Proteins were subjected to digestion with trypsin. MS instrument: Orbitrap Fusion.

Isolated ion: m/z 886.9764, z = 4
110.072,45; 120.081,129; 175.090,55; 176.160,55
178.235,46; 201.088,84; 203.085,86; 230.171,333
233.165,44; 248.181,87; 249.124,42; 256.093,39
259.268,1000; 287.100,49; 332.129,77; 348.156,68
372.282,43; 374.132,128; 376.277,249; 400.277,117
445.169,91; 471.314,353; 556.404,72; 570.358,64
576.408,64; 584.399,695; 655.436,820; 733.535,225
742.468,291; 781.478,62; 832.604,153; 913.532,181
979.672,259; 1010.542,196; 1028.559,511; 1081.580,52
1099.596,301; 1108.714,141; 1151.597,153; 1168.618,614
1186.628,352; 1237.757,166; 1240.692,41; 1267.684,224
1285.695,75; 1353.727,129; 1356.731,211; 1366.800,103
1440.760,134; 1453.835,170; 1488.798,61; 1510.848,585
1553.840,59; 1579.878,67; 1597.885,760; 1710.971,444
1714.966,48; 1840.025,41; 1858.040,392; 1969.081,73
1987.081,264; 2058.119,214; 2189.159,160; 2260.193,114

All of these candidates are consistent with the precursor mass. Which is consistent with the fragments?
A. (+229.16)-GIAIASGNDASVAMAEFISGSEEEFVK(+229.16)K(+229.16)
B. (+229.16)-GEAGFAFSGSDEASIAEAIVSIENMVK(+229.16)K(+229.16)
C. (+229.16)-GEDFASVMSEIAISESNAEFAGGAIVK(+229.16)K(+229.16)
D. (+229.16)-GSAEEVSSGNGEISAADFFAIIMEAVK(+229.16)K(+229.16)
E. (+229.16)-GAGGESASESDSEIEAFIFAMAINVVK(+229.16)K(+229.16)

The peptide is (+229.16)-GIAIASGNDASVAMAEFISGSEEEFVK(+229.16)K(+229.16) (A). Matches (b and y ions) = 27 for A, 3 for B, 3 for C, 3 for D and 4 for E.

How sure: 99%
Fragment matches:
m/z 376.277: y1
m/z 733.535: y2
m/z 832.604: y3
m/z 979.672: y4
m/z 1108.714: y5
m/z 1237.757: y6
m/z 1366.800: y7
m/z 1453.835: y8
m/z 1510.848: y9
m/z 1597.885: y10
m/z 1710.971: y11
m/z 1858.040: y12
m/z 1987.081: y13
m/z 2058.119: y14
m/z 2189.159: y15
m/z 2260.193: y16
m/z 400.277: b2
m/z 471.314: b3
m/z 584.399: b4
m/z 655.436: b5
m/z 742.468: b6
m/z 913.532: b8
m/z 1028.559: b9
m/z 1099.596: b10
m/z 1186.628: b11
m/z 1285.695: b12
m/z 1356.731: b13
m/z 1579.878: y10-H2O
m/z 1840.025: y12-H2O
m/z 1969.081: y13-H2O
m/z 781.478: b7-H2O
m/z 1010.542: b9-H2O
m/z 1081.580: b10-H2O
m/z 1168.618: b11-H2O
m/z 1267.684: b12-H2O
m/z 372.282: a2
m/z 556.404: a4
m/z 175.090: internal AM-CO
m/z 201.088: internal AE
m/z 203.085: internal AM
m/z 287.100: internal GND
m/z 332.129: internal MAE
m/z 348.156: internal AEF
m/z 374.132: internal SGND
m/z 120.081: imm(F)
m/z 230.171: cleaved tag